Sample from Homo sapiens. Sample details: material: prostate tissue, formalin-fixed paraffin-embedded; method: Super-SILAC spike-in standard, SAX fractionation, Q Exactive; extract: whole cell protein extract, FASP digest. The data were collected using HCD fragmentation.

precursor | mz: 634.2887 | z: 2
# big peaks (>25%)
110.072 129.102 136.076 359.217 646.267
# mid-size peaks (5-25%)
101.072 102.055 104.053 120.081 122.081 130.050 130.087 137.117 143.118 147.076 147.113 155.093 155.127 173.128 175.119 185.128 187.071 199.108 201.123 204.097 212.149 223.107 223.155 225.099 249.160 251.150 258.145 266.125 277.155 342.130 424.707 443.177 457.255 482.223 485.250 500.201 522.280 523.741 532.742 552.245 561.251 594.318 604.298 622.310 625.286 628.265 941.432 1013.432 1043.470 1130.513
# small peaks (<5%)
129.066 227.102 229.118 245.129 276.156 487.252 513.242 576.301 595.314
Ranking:
1. HSLFHPEDTGQ (confident)
Modified residues: none | Formula: C55H78N16O19 | Error: -0.1 ppm | Matched intensity: 60% | Protein: Prostate-specific antigen (KLK3, P07288) | Organism: Homo sapiens | Residues the ladder does not order: L3-F4, P6-E7
Identified fragments:
m/z 147.076: y_1
m/z 204.097: y_2
m/z 646.267: y_6
m/z 1043.470: y_9
m/z 1130.513: y_10
m/z 225.099: b_2
m/z 485.250: b_4
m/z 622.310: b_5
m/z 424.707: b_7(2+)
m/z 482.223: b_8(2+)
m/z 532.742: b_9(2+)
m/z 561.251: b_10(2+)
m/z 129.066: y_1-H2O
m/z 130.050: y_1-NH3
m/z 187.071: y_2-NH3
m/z 628.265: y_6-H2O
m/z 513.242: y_9-H2O(2+)
m/z 604.298: b_5-H2O
m/z 523.741: b_9-H2O(2+)
m/z 552.245: b_10-H2O(2+)
m/z 457.255: a_4
m/z 594.318: a_5
m/z 625.286: parent-H2O(2+)
m/z 173.128: int SL-CO
m/z 199.108: int PE-CO
m/z 201.123: int SL
m/z 227.102: int PE
m/z 342.130: int PED
m/z 443.177: int PEDT
m/z 500.201: int PEDTG
m/z 101.072: Q immonium
m/z 102.055: E immonium
m/z 110.072: H immonium
m/z 120.081: F immonium